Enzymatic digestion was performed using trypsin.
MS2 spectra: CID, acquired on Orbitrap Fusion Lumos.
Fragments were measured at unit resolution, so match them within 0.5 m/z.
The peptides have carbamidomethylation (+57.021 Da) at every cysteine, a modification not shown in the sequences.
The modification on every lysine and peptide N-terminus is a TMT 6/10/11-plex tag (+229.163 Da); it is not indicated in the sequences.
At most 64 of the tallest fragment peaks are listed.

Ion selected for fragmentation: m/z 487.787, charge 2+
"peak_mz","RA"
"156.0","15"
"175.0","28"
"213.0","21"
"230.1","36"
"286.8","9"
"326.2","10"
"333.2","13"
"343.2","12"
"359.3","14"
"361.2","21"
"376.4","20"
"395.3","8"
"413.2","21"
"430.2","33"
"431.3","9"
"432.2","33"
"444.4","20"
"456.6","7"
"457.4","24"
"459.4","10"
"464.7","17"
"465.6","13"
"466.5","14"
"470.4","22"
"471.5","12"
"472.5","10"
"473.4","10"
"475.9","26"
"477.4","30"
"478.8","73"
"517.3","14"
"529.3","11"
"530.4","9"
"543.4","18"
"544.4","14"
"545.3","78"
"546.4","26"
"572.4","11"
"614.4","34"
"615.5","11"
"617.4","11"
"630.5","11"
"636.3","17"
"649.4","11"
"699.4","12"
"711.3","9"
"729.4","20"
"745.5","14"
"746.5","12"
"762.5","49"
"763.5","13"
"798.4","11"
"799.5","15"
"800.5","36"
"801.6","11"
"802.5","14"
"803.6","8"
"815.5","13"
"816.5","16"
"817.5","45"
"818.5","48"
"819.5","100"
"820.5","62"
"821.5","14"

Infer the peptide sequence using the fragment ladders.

With a charge of 2+, the precursor at m/z 487.787 amounts to 973.559 Da as a neutral molecule.

y series, C-terminal residue first, counted from water plus a proton (19.018):
y1 175.0: +156.0 = R
y3 333.2: +158.2 = tentatively A + S, or G + T, order unknown
y4 430.2: +97.0 = P
y5 543.4: +113.2 = L/I
y6 614.4: +71.0 = A
Gap between the last y ion and the whole peptide (MH+): 360.2 = M with the terminal +229.16

b-ion ladder, read starting at the N-terminus, from a single proton (1.007):
b1 361.2: +360.2 = M with the terminal +229.16
b2 432.2: +71.0 = A
b3 545.3: +113.1 = L/I
b5 729.4: +184.1 = tentatively A + L/I, or P + S, order unknown
b6 800.5: +71.1 = A
Step from the last b ion to MH+ less water: 156.1 = R

Given the precursor mass, the b ion at 729.4 and the y ion at 333.2 break bonds that are 87.0 apart: S

Calculated mass 973.558 Da; matched peptide MALPSAR. The steps do not tell L from I, so the letters chosen there are not shown by the ladders.

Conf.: confident
Ion assignments:
ion	m/z
y1	175.0
y3	333.2
b1	361.2
y4-NH3	413.2
y4	430.2
y4 iso1	431.3
b2	432.2
p-H2O++	478.8
a3	517.3
y5	543.4
b3	545.3
b3 iso1	546.4
y6	614.4
y6 iso1	615.5
b5	729.4
b6	800.5
b6 iso1	801.6